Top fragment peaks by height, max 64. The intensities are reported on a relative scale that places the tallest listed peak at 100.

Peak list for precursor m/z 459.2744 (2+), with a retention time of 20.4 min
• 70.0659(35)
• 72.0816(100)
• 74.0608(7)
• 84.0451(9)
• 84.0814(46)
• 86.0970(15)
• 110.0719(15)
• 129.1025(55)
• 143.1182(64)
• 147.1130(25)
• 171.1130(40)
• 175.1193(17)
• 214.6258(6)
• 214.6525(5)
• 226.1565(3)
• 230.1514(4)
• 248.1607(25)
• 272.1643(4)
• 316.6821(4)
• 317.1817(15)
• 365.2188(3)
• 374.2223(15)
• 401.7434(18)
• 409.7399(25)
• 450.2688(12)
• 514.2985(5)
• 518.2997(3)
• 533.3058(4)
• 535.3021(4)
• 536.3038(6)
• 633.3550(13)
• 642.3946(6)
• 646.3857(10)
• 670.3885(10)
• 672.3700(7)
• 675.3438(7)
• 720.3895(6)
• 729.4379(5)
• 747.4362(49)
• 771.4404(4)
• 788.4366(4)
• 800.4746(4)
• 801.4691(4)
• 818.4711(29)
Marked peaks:
147.1130 → y1 +K
248.1607 → y2 +T
533.3058 → y4 +RE
646.3857 → y5 +L
747.4362 → y6 +T
374.2223 → y6^2
818.4711 → y7 +A
409.7399 → y7^2
171.1130 → b2 +VA
272.1643 → b3 +T
670.3885 → b6 +LRE
771.4404 → b7 +T
129.1025 → y1-H2O
230.1514 → y2-H2O
365.2188 → y6-H2O^2
143.1182 → a2
642.3946 → a6
450.2688 → precursor-H2O^2
72.0816 → V immonium
74.0608 → T immonium
84.0451 → E-H2O immonium
84.0814 → K-NH3 immonium
86.0970 → L/I immonium
Assignment: VATLRETK (0.99)
Modified residues: none; Monoisotopic mass: 916.5342 Da; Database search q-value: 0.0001; Taxon: Mus musculus

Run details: The biological source of the sample is Mus musculus. Conditions of this sample: material: nuclear extract; extract: GFP-trap immunoprecipitate. Proteins were cut into peptides with trypsin. MS/MS on Q Exactive HF-X, fragmentation by HCD.